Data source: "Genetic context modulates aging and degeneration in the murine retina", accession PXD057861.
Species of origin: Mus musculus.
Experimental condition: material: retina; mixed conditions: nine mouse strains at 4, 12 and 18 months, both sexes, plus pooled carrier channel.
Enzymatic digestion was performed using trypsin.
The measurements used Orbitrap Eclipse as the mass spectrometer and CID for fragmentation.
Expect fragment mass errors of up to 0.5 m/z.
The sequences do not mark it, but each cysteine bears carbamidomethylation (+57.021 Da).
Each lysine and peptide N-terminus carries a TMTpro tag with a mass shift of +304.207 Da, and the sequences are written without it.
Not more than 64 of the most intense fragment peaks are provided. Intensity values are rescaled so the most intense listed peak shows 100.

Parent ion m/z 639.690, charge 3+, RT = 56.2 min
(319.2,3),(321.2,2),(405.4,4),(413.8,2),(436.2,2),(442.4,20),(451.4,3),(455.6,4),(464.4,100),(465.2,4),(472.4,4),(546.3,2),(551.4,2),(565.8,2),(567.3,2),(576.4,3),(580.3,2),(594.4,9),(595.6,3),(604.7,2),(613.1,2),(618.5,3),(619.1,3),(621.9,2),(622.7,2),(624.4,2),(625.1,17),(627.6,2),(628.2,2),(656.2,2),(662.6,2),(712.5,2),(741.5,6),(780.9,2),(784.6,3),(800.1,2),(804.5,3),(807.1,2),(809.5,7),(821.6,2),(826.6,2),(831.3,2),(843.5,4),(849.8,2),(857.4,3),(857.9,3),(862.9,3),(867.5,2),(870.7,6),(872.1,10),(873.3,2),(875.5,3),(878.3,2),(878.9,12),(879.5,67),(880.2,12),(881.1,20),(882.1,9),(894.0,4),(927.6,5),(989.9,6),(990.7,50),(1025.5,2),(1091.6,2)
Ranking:
1. MGTPLADTPTRPVTR (99%)
Mods: only the fixed ones
Elemental formula: C76[13C]7H142N22[15N]2O25S
Monoisotopic mass: 1916.0474 Da
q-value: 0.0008
Protein match: Dihydropyrimidinase-related protein 5 (Dpysl5, Q9EQF6)
Protein positions: 507-521
Protein's organism: Mus musculus
Residues the ladder does not order: G2-T3, P4-L5, P9-R11, P12-T14
Labelled peaks:
(319.2,3) (none),(321.2,2) (none),(405.4,4) (none),(413.8,2) (none),(436.2,2) (none),(442.4,20) (y12³⁺),(451.4,3) (none),(455.6,4) (none),(464.4,100) (y8²⁺),(465.2,4) (none),(472.4,4) (y4),(546.3,2) (none),(551.4,2) (none),(565.8,2) (none),(567.3,2) (none),(576.4,3) (b3-H2O),(580.3,2) (none),(594.4,9) (b3),(595.6,3) (none),(604.7,2) (none),(613.1,2) (none),(618.5,3) (none),(619.1,3) (none),(621.9,2) (none),(622.7,2) (none),(624.4,2) (none),(625.1,17) (none),(627.6,2) (none),(628.2,2) (none),(656.2,2) (none),(662.6,2) (y12²⁺),(712.5,2) (y6-NH3),(741.5,6) (y14²⁺),(780.9,2) (none),(784.6,3) (none),(800.1,2) (none),(804.5,3) (b5),(807.1,2) (none),(809.5,7) (y7-NH3),(821.6,2) (none),(826.6,2) (y7),(831.3,2) (none),(843.5,4) (none),(849.8,2) (none),(857.4,3) (none),(857.9,3) (none),(862.9,3) (none),(867.5,2) (none),(870.7,6) (none),(872.1,10) (b14²⁺),(873.3,2) (none),(875.5,3) (b6),(878.3,2) (none),(878.9,12) (none),(879.5,67) (none),(880.2,12) (none),(881.1,20) (none),(882.1,9) (none),(894.0,4) (none),(927.6,5) (y8),(989.9,6) (none),(990.7,50) (b7),(1025.5,2) (none),(1091.6,2) (none)